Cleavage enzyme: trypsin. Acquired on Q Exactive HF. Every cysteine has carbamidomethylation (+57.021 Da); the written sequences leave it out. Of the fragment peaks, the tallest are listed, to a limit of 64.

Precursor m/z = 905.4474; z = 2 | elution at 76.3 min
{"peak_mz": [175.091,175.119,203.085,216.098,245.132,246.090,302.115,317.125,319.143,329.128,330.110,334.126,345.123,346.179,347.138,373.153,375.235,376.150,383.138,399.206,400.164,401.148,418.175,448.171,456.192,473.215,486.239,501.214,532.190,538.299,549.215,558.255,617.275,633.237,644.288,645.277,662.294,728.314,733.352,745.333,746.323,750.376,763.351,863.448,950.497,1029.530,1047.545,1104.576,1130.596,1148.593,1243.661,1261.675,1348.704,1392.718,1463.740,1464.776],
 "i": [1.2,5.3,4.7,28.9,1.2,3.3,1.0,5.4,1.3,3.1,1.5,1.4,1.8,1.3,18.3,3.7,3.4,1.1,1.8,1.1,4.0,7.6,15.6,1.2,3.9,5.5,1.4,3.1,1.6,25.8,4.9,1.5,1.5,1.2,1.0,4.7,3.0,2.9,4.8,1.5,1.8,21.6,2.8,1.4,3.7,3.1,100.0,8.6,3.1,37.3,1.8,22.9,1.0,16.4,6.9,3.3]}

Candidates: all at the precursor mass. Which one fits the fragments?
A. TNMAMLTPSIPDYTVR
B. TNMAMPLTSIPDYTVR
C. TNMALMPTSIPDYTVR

Candidate A: TNMAMLTPSIPDYTVR. Counting the matched b and y ions gives 15 for A, 13 for B and 13 for C.

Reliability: 0.99
Assigned peaks: 1047.545: y9, 1148.593: y10, 216.098: b2, 538.299: y4, 1261.675: y11, 750.376: y6, 347.138: b3, 1392.718: y12, 418.175: b4, 401.148: b4-NH3, 317.125: internal NMA, 175.119: y1, 549.215: b5, 733.352: y6-NH3, 203.085: internal MA, 645.277: b6-NH3, 400.164: b4-H2O, 950.497: y8, 375.235: y3, 246.090: internal NM, 329.128: b3-H2O, 1029.530: y9-H2O, 662.294: b6, 763.351: b7, 1243.661: y11-H2O, 746.323: b7-NH3, 532.190: b5-NH3, 745.333: b7-H2O, 330.110: b3-NH3, 334.126: internal MAM, 319.143: a3, 346.179: internal MLT, 448.171: internal NMAM, 175.091: internal MA-CO, 245.132: internal ML, 376.150: internal PDY, 644.288: b6-H2O